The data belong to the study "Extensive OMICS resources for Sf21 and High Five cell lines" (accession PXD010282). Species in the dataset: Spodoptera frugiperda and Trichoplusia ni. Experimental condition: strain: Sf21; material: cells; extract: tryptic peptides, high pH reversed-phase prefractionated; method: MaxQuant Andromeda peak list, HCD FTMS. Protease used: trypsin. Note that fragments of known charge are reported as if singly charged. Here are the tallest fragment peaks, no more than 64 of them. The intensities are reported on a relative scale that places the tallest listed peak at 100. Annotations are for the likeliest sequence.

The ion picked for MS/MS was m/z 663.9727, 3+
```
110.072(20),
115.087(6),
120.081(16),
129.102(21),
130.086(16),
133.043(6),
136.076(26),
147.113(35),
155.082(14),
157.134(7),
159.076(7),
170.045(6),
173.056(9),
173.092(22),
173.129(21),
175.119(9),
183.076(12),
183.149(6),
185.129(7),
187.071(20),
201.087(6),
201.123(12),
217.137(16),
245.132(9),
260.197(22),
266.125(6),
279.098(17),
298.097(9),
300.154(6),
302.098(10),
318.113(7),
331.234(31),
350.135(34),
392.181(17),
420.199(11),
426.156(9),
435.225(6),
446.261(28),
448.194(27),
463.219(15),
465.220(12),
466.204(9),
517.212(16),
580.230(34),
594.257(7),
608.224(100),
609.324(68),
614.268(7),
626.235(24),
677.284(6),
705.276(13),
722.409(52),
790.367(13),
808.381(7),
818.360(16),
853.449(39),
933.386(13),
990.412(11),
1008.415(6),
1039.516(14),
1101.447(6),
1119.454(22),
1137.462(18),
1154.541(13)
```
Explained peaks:
- y1, 147.113
- y2, 260.197
- y3, 331.234
- y4, 446.261
- y5, 609.324
- y6, 722.409
- y7, 853.449
- y9, 1039.516
- y10, 1154.541
- b2, 201.087
- b5, 466.204
- b6, 626.235
- b10, 1008.415
- b11, 1137.462
- y1-H2O, 129.102
- y1-NH3, 130.086
- b2-H2O, 183.076
- b5-H2O, 448.194
- b6-H2O, 608.224
- b7-H2O, 705.276
- b8-H2O, 818.360
- b9-H2O, 933.386
- b10-H2O, 990.412
- b11-H2O, 1119.454
- a2, 173.092
- AL-CO internal, 157.134
- GE-CO internal, 159.076
- DG internal, 173.056
- AL internal, 185.129
- GE internal, 187.071
- ML-CO internal, 217.137
- ML internal, 245.132
- GAH internal, 266.125
- YD internal, 279.098
- HC(cam) internal, 298.097
- DAL internal, 300.154
- DGE internal, 302.098
- GEM internal, 318.113
- YDA internal, 350.135
- LYD internal, 392.181
- GAHC(cam) internal, 426.156
- LYDA internal, 463.219
- immonium H, 110.072
- immonium C(cam), 133.043
- immonium Y, 136.076
Ranking: {"EAGAHC(cam)PLDGEMLYDALK": "99%"}
Explained intensity: 81%
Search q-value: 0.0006
From protein: SFRICE_019683 (SFRICE_019683, A0A2H1VPJ7)
Position in protein: 662-679
Order not fixed by the main ion series: E1-A2, G3-H5, P7-L8